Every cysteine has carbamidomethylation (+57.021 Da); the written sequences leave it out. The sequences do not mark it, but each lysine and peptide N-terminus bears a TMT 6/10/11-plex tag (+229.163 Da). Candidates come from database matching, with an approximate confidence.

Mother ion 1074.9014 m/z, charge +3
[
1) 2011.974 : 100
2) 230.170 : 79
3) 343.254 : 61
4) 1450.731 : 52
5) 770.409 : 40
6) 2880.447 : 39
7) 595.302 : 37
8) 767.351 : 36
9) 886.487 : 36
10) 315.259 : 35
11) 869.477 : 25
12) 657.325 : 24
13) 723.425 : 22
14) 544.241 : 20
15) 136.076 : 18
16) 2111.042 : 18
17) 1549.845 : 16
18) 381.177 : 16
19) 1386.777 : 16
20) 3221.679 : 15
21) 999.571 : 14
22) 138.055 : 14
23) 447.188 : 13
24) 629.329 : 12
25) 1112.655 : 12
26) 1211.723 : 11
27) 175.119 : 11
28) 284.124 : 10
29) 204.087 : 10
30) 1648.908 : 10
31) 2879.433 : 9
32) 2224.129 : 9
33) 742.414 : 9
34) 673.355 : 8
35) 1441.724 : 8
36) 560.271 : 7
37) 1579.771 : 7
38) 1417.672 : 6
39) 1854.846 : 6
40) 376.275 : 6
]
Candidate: LPPGEYILVPSTFEPNKDGDFCIR (confidence 90%)
Modifications: only the fixed ones | Elemental formula: C142[13C]8H230N32[15N]2O42S | Theoretical neutral mass: 3221.6837 Da | Precursor error: -0.4 ppm | Backbone bonds with an ion: 11 of 23 | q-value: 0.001 | Protein: Calpain-2 catalytic subunit (CAPN2, P17655) | Position in protein: 477-500 | Species: Homo sapiens | Residues whose order the peaks leave open: P2-E5, P10-F13, P15-D18, G19-D20, F21-I23
Peak annotations: [(175.119, "y1"), (595.302, "y4"), (767.351, "y6"), (1450.731, "y10"), (1579.771, "y11"), (2011.974, "y15"), (2111.042, "y16"), (2224.129, "y17"), (2880.447, "y23"), (343.254, "b1"), (723.425, "b5"), (886.487, "b6"), (999.571, "b7"), (1112.655, "b8"), (1211.723, "b9"), (315.259, "a1"), (284.124, "int PGE"), (381.177, "int PPGE"), (447.188, "int PGEY"), (544.241, "int PPGEY"), (560.271, "int PGEYI"), (657.325, "int PPGEYI"), (673.355, "int PGEYIL"), (136.076, "immonium Y"), (230.170, "intact tag")]

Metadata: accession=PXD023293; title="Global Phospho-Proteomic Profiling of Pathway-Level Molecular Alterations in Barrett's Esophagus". Source organism: Homo sapiens. Sample details: material: esophageal biopsy; multiplexed: Barrett's esophagus, paired adjacent normal and non-Barrett's control biopsies. The sample was digested using trypsin. Acquisition was done on Q Exactive HF-X. The peak lists were processed by MaxQuant, which moves fragments of known charge to their 1+ m/z.